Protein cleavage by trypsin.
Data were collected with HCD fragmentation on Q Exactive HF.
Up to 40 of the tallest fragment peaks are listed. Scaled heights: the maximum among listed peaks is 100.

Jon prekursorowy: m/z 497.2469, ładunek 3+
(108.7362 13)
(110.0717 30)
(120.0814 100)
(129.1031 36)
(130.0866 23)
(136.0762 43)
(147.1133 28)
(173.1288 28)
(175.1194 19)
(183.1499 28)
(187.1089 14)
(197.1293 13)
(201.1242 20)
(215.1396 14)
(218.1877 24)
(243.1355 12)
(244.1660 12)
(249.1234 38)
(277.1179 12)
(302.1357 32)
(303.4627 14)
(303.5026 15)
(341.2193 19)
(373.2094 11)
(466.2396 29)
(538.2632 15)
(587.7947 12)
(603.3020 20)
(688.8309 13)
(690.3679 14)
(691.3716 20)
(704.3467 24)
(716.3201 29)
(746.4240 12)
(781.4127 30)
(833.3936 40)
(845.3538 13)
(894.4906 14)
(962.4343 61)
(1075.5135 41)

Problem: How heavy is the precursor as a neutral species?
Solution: Taking the proton mass 1.00728 off the m/z and then multiplying by 3 gives 1488.719 Da.

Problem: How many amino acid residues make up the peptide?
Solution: It has 12 residues.

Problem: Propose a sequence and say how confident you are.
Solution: ISDVLEETHYQR
ID confidence: high, 99%

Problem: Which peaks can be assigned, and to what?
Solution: y7 at 962.4343, immonium Y at 136.0762, y8 at 1075.5135, y6 at 833.3936, internal SDV at 302.1357, immonium H at 110.0717, y3 at 466.2396, a2 at 173.1288, y5 at 704.3467, y4 at 603.3020, b2 at 201.1242, y1 at 175.1194, y8(2+) at 538.2632, y11(2+) at 688.8309, y9(2+) at 587.7947

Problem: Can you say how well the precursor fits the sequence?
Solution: theoretical_mz=497.2476; error=-1.3 ppm.

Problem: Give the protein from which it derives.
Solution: cGMP-dependent protein kinase, isozyme 2 forms cD4/T1/T3A/T3B (for, Q03043), residues 650 to 661.

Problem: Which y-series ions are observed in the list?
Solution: y1, y3, y4, y5, y6, y7, y8, y9 and y11.